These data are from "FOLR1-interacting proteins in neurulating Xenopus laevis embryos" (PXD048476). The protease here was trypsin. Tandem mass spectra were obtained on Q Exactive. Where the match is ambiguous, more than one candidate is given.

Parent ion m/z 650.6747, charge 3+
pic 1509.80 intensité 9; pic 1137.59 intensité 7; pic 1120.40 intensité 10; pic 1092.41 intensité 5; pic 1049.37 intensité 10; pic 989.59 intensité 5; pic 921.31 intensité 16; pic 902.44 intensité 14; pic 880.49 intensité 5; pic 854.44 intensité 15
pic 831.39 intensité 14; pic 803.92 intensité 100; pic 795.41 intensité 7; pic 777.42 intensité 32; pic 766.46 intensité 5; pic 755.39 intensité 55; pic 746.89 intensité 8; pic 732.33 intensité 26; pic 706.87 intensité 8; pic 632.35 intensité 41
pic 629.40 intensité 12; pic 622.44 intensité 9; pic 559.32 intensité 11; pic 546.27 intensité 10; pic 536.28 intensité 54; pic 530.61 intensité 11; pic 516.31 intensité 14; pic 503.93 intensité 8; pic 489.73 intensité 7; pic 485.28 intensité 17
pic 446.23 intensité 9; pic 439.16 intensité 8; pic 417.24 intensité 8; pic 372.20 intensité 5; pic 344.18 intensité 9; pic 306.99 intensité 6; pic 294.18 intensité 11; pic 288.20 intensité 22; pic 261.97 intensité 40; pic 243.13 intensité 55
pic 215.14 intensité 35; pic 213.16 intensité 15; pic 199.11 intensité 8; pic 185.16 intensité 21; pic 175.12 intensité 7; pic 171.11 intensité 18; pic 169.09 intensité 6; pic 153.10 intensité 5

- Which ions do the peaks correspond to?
  175.12 [y1 +R], 288.20 [y2 +I], 417.24 [y3 +E], 516.31 [y4 +V], 629.40 [y5 +L], 766.46 [y6 +H], 706.87 [y11++], 755.39 [y12++ +P], 803.92 [y13++ +P], 536.28 [y13+++], 854.44 [y14++ +T], 243.13 [b2 +IE], 344.18 [b3 +T], 746.89 [y12-NH3++], 795.41 [b7-H2O], 215.14 [a2], 171.11 [int(TP-CO)], 185.16 [int(LV-CO)], 199.11 [int(TP)], 213.16 [int(LV)]

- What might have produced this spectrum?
  IETPPFQQENHLVEIR [secure]